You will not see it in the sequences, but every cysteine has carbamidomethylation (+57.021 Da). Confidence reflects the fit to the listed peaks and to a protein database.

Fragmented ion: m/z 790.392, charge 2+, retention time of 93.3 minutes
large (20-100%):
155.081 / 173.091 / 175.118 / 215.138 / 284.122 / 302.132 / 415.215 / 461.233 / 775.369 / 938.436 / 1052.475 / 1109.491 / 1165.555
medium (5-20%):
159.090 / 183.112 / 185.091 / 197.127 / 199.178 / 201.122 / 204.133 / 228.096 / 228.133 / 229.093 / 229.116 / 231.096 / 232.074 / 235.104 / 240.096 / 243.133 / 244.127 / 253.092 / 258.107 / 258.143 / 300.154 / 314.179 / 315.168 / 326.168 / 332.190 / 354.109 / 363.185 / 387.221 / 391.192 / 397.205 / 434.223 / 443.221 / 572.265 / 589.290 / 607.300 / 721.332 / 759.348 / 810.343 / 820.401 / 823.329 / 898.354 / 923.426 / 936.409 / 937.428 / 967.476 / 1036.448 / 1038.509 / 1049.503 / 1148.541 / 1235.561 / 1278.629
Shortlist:
  ATEIINYWQEQGK (near certain)
Mods: none; Theoretical neutral mass: 1578.7678 Da; Cleavages seen: 10 of 12
Interpreted peaks: {"b2-H2O": 155.081, "imm W": 159.090, "b2": 173.091, "y2": 204.133, "internal EI-CO": 215.138, "internal IN": 228.133, "internal TE": 231.096, "internal QE-H2O": 240.096, "internal EI": 243.133, "internal QE": 258.107, "b3-H2O": 284.122, "b3": 302.132, "y3-H2O": 314.179, "y3-NH3": 315.168, "y3": 332.190, "a4": 387.221, "internal INY": 391.192, "b4-H2O": 397.205, "b4": 415.215, "y4-H2O": 443.221, "y4": 461.233, "y5-NH3": 572.265, "y5": 589.290, "y6": 775.369, "y7": 938.436, "y8": 1052.475, "y9": 1165.555, "y10": 1278.629}

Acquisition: Proteins were digested with trypsin. Instrument = Q Exactive.